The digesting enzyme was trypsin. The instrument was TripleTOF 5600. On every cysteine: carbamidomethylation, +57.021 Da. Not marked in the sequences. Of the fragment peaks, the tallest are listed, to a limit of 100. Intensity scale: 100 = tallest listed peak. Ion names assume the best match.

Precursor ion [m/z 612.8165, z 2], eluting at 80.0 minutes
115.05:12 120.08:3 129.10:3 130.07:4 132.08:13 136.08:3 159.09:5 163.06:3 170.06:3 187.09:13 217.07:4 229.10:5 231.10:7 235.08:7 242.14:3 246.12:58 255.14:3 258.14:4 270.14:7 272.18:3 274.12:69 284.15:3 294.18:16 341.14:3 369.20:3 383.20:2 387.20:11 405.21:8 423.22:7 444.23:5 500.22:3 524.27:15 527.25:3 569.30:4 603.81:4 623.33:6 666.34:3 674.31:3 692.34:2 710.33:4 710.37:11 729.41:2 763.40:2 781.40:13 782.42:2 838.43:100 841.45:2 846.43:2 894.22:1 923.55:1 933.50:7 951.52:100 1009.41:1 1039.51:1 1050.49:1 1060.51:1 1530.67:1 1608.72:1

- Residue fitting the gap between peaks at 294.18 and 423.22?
  Here the gap is 129.04, a match for glutamate (E) with its residue mass of 129.04.

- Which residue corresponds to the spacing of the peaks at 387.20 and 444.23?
  The step is 57.03; glycine (G) has residue mass 57.02 and matches it.

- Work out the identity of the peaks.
  120.08 imm. F | 159.09 imm. W | 246.12 a2 | 258.14 internal ASV | 274.12 b2 | 294.18 y2 | 387.20 b3 | 405.21 y3-H2O | 423.22 y3 | 444.23 b4 | 524.27 y4 | 569.30 y10++ | 603.81 p-H2O++ | 623.33 y5 | 710.37 y6 | 763.40 y7-H2O | 781.40 y7 | 838.43 y8 | 933.50 y9-H2O | 951.52 y9 | 1060.51 b10-H2O

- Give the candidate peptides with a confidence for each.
  #1 SWLGASVTEFK [0.99]

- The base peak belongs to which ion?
  The signal at m/z 838.43 is annotated y8: the last 8 residues (GASVTEFK), charge 1+.